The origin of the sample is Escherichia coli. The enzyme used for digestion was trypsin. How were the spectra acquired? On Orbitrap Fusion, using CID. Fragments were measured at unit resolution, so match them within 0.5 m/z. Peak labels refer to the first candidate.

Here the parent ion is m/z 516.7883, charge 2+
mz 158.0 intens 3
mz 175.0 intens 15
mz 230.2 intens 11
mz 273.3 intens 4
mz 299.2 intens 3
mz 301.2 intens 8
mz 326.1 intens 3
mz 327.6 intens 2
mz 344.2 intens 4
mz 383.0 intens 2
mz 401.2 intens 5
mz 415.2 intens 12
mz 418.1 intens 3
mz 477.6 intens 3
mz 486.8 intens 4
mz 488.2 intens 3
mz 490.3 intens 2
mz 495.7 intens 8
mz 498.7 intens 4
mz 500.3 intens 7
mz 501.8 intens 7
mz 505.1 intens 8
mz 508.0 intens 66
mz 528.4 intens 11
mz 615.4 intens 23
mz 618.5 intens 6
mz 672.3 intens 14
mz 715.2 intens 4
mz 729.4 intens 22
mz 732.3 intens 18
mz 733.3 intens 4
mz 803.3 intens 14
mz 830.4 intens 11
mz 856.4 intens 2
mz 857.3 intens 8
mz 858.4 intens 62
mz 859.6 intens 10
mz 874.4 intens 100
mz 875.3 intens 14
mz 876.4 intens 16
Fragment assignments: 158.0 y1-NH3 | 175.0 y1 | 273.3 a1 | 301.2 b1 | 344.2 y3-NH3 | 401.2 y4-NH3 | 415.2 b2 | 418.1 y4 | 488.2 y5-NH3 | 500.3 a3 | 505.1 y5 | 508.0 precursor-H2O++ | 528.4 b3 | 615.4 b4 | 618.5 y6 | 672.3 b5 | 715.2 y7-NH3 | 729.4 b6 | 732.3 y7 | 733.3 y7 M+1 | 830.4 a7 | 858.4 b7
Hits:
1. (tmt)-ANLSGGER: confident, 99%
Bonds covered: 7 of 7
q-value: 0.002
From protein: Energy-dependent translational throttle protein EttA (ettA, P0A9W4)
Species: Escherichia coli
Measured neutral mass: 1031.562 Da
Specificity: one end was not made by the enzyme
Residues the ladder does not order: none